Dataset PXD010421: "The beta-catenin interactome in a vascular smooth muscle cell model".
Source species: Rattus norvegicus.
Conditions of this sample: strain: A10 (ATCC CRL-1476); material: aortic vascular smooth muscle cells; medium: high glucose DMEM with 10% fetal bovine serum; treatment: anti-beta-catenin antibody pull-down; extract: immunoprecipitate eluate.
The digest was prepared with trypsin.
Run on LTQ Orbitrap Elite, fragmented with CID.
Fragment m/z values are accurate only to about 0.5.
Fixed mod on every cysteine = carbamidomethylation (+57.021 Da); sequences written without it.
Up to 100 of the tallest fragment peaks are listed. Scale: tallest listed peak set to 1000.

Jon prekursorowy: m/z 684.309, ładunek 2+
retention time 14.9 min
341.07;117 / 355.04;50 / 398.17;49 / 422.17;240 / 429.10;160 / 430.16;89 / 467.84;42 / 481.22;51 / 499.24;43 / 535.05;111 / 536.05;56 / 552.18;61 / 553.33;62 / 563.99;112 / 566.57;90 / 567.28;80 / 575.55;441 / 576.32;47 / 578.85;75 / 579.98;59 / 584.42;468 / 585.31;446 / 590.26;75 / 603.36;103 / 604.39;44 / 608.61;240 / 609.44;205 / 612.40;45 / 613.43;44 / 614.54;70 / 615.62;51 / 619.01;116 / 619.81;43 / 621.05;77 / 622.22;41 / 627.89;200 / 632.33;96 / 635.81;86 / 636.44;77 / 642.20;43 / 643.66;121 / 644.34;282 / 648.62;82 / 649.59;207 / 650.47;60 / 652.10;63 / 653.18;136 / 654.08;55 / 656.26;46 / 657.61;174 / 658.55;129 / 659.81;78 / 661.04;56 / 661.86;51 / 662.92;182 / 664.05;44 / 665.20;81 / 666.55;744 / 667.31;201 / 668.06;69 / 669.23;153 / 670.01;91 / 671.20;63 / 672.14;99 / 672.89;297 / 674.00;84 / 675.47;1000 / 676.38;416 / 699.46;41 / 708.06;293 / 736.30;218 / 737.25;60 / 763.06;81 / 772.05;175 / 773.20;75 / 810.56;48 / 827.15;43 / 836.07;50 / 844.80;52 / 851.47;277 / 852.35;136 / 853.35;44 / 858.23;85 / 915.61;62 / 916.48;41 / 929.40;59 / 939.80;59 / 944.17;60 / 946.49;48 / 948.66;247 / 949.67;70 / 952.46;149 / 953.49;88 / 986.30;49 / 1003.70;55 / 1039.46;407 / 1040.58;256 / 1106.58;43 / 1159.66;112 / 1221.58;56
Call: LSQSTDSNLCDK (firm)
Calculated mass: 1366.6035 Da
Cleavages seen: 10 of 11
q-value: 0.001
Protein match: Armadillo repeat-containing protein 8 (Armc8, F1M943)
Fragment annotation:
| m/z | ion |
|---|---|
| 398.17 | b4-H2O |
| 422.17 | y3 |
| 499.24 | b5-H2O |
| 535.05 | y4 |
| 575.55 | y10-H2O^2 |
| 584.42 | y10^2 |
| 627.89 | y11^2 |
| 632.33 | b6 |
| 675.47 | precursor-H2O^2 |
| 736.30 | y6 |
| 737.25 | y6 iso1 |
| 851.47 | y7 |
| 852.35 | y7 iso1 |
| 929.40 | b9-NH3 |
| 946.49 | b9 |
| 952.46 | y8 |
| 953.49 | y8 iso1 |
| 1039.46 | y9 |
| 1040.58 | y9 iso1 |
| 1106.58 | b10 |
| 1221.58 | b11 |